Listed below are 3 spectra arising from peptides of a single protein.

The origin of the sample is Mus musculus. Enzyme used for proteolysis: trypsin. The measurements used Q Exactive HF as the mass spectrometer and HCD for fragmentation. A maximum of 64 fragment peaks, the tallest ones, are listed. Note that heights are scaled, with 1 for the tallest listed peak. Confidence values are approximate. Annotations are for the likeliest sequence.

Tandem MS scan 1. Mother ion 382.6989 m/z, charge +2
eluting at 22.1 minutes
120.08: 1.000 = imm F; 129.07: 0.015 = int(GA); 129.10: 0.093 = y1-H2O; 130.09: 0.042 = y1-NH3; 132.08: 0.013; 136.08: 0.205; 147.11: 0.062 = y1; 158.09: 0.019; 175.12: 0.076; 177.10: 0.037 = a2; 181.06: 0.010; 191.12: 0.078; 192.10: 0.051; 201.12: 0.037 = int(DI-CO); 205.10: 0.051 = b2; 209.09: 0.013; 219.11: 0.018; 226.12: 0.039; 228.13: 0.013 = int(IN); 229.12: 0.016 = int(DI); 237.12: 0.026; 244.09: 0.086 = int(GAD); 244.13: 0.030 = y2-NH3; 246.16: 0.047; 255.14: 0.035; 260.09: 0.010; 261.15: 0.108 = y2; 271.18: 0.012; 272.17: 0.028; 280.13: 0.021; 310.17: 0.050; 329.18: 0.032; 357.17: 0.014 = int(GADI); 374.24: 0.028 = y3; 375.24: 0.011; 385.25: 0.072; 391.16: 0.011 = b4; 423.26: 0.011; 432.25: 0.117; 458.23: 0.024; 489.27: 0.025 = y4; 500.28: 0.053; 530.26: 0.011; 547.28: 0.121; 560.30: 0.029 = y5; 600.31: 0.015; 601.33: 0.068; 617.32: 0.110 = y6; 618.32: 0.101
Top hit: FGADINK, confident, 99%
Further peaks fit a co-eluting peptide: FADGSIR [z=2] - y1 175.12, b2 219.11, y3 375.24, y4 432.25, y5 547.28, y6 618.32

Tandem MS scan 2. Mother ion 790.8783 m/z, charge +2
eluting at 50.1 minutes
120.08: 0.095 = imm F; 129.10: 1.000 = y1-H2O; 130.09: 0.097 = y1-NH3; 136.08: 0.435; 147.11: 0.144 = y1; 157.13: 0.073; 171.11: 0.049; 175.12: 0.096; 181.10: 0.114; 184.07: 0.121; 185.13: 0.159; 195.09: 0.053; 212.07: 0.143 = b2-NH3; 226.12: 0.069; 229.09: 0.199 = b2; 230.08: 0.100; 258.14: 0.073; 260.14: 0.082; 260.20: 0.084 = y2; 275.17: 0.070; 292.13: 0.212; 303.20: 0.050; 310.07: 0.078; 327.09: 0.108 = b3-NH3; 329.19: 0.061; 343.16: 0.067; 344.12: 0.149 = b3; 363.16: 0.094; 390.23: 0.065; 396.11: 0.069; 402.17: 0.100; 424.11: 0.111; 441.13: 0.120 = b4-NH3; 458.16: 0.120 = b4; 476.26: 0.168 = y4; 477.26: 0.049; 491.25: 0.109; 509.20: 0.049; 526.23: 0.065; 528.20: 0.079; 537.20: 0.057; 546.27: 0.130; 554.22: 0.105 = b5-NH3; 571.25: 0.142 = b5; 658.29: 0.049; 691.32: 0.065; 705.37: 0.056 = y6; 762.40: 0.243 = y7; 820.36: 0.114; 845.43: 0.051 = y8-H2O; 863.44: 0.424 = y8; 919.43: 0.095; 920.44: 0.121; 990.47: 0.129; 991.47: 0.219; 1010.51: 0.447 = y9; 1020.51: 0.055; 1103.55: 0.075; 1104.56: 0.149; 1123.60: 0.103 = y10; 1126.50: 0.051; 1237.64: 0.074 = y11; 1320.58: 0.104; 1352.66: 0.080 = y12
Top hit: NNDNLFTGTQSELK, confident, 99%

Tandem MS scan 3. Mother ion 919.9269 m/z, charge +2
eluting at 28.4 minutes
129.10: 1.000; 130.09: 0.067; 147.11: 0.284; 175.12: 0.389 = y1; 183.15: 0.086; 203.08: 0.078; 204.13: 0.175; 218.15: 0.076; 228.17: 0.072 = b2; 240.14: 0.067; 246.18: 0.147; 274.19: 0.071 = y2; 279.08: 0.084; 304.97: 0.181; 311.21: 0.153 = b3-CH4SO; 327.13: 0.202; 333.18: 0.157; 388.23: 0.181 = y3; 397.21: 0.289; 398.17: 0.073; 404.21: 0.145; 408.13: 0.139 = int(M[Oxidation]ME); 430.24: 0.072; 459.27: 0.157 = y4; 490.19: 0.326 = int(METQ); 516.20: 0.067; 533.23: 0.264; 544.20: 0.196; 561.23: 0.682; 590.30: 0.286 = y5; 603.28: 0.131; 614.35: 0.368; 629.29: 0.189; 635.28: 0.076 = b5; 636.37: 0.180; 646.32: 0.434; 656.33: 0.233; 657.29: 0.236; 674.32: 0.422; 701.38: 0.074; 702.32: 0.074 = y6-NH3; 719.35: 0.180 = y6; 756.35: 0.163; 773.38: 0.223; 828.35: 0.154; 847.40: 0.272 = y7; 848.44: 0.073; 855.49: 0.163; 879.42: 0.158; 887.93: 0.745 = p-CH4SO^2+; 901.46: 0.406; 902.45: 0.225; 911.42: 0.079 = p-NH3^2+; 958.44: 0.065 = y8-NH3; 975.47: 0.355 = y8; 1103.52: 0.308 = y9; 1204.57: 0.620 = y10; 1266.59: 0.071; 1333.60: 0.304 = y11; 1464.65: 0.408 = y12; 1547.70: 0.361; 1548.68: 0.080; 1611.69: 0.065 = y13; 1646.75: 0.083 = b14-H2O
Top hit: KVM[Oxidation]METQQQEMANVR, probable, 95%

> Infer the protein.
Synaptonemal complex protein 3 (Sycp3, P70281).

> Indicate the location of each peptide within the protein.
FGADINK (95-101), NNDNLFTGTQSELK (210-223), KVMMETQQQEMANVR (232-246).

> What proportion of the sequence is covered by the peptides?
36 of 254 residues covered (14%).